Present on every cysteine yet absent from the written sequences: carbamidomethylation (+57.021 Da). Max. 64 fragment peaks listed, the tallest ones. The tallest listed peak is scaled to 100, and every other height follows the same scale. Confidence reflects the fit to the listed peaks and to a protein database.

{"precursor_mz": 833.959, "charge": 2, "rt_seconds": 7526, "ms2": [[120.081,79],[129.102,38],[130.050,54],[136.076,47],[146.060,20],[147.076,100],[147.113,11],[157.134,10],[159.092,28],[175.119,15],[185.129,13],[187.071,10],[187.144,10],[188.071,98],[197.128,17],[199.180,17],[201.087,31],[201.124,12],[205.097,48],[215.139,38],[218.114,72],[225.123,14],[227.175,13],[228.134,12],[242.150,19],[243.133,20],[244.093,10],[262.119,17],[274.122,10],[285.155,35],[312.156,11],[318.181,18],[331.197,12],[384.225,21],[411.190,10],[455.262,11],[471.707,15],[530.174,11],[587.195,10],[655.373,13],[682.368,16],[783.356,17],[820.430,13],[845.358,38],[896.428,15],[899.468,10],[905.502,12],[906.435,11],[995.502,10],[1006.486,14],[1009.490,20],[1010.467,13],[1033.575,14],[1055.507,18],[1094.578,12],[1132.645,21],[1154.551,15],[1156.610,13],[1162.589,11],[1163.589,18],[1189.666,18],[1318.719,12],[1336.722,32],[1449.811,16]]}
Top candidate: ELEGLLIHQVGFLAQ
Posterior probability: 0.99
Modified residues: none
Theoretical neutral mass: 1665.9090 Da
Share of listed intensity explained: 52%
Cleavages seen: 10 of 14
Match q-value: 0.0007
Taxon: Nematostella vectensis
Precursor neutral mass: 1665.903 Da
Order not fixed by the main ion series: E1-L2, E3-L6
Assignments:
147.08	y1
218.11	y2
331.20	y3
899.47	y8
243.13	b2
655.37	b6
905.50	b8
1033.58	b9
1132.65	b10
1189.67	b11
1336.72	b12
1449.81	b13
130.05	y1-NH3
201.09	y2-NH3
225.12	b2-H2O
411.19	b4-H2O
1318.72	b12-H2O
215.14	a2
157.13	internal LA-CO
185.13	internal LA
187.07	internal EG
199.18	internal LL-CO
205.10	internal GF
227.18	internal LL
228.13	internal QV
285.16	internal QVG
318.18	internal GFL
120.08	imm(F)

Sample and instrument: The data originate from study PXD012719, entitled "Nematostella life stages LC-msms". In terms of species, the sample is from Nematostella vectensis. Proteolytic enzyme: trypsin. Recorded with HCD fragmentation (instrument: Q Exactive).